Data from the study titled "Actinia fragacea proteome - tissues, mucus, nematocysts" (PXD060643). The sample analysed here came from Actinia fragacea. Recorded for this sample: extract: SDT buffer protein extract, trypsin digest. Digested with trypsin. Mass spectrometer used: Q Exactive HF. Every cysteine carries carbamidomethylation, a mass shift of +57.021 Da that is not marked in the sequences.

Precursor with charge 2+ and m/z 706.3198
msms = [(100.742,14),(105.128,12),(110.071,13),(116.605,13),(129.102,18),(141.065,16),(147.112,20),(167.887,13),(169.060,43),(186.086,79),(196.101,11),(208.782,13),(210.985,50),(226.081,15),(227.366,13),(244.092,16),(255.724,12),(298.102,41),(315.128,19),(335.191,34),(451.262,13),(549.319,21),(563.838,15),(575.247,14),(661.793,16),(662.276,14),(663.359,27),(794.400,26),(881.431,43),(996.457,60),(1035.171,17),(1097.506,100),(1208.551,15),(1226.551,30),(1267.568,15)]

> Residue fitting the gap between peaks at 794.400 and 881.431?
Measured gap 87.031 versus residue mass 87.032: a match to serine (S).

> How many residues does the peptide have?
13 amino acid residues.

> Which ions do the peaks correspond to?
147.112 = y1 +K | 335.191 = y3 +TS | 549.319 = y5 +TL | 663.359 = y6 +N | 794.400 = y7 +M | 881.431 = y8 +S | 996.457 = y9 +D | 1097.506 = y10 +T | 1226.551 = y11 +E | 186.086 = b2 +AN | 315.128 = b3 +E | 129.102 = y1-H2O | 1208.551 = y11-H2O | 661.793 = y12-H2O 2+ | 662.276 = y12-NH3 2+ | 169.060 = b2-NH3 | 298.102 = b3-NH3 | 226.081 = internal NE-H2O | 244.092 = internal NE

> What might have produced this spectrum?
ANETDSMNTLTSK
Probability: 0.99

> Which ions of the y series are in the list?
y1, y3, y5, y6, y7, y8, y9, y10 and y11.

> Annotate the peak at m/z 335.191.
m/z 335.191 represents y3, namely the last 3 residues (TSK), charge 1+.